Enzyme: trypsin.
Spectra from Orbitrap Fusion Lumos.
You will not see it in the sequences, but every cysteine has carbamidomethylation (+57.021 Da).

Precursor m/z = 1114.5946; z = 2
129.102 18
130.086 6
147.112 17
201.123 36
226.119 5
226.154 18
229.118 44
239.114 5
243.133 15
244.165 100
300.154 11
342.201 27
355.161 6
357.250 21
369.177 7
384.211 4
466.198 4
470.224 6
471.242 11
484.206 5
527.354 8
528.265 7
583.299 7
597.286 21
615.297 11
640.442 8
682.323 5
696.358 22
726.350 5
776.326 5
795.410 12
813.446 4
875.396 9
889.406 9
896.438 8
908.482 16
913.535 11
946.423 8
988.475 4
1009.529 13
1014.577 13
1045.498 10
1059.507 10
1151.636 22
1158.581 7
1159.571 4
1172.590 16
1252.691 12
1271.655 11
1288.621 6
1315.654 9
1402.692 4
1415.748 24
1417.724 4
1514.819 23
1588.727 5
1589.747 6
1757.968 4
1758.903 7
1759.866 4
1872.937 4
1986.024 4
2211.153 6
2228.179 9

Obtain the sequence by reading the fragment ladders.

Neutral precursor mass: 2227.175 Da, from m/z 1114.5946 at charge 2+.

y series, read from the C-terminus, starting from water plus a proton (19.018):
y1 147.112: +128.094 = K
y2 244.165: +97.053 = P
y3 357.250: +113.085 = L/I
y5 527.354: +170.104 = a gap consistent with A + V, or G + L/I
y6 640.442: +113.088 = L/I
y? 913.535: +273.093 = a gap consistent with S + W
y? 1014.577: +101.042 = T
y? 1151.636: +137.059 = H
y? 1252.691: +101.055 = T
y? 1415.748: +163.057 = Y
y? 1514.819: +99.071 = V
Subtracting the last y ion from MH+: 713.36 = a gap that this step does not resolve

b ladder (N-terminus first), start = proton (1.007):
b2 229.118: +228.111 = a gap consistent with D + L/I, or E + V, or M + P
b3 342.201: +113.083 = L/I
b4 471.242: +129.041 = E
b5 528.265: +57.023 = G
b6 615.297: +87.032 = S
b8 813.446: +198.149 = tentatively V + V
b? 1315.654: +502.208 = a gap that this step does not resolve
b? 1402.692: +87.038 = S

b 615.297 plus y 1514.819 differs from the neutral mass plus two protons by 99.07 = V
b 1402.692 plus y 640.442 differs from the neutral mass plus two protons by 186.06 = a gap consistent with A + D, or E + G

Partial sequence: <gap 228.111>LEGSVVYTHTS<gap 186.06>L<gap 170.104>LPK. Read L as L or I.

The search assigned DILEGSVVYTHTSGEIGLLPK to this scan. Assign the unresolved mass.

DI weighs 228.111, for the gap of 228.111.
GE weighs 186.064, for the gap of 186.06.
GL weighs 170.106, for the gap of 170.104.
The whole peptide comes to 2227.174 Da, against 2227.175 measured.

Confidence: 99%
Ions assigned:
129.102  y1-H2O
130.086  y1-NH3
147.112  y1
201.123  a2
226.154  y2-H2O
229.118  b2
239.114  int. TH
243.133  int. LE
244.165  y2
300.154  int. LEG
342.201  b3
357.250  y3
471.242  b4
527.354  y5
528.265  b5
597.286  b6-H2O
615.297  b6
640.442  y6
696.358  b7-H2O
795.410  b8-H2O
813.446  b8
913.535  y9
1014.577  y10
1151.636  y11
1252.691  y12
1315.654  b12
1402.692  b13
1415.748  y13
1514.819  y14
1588.727  b15
2228.179  prec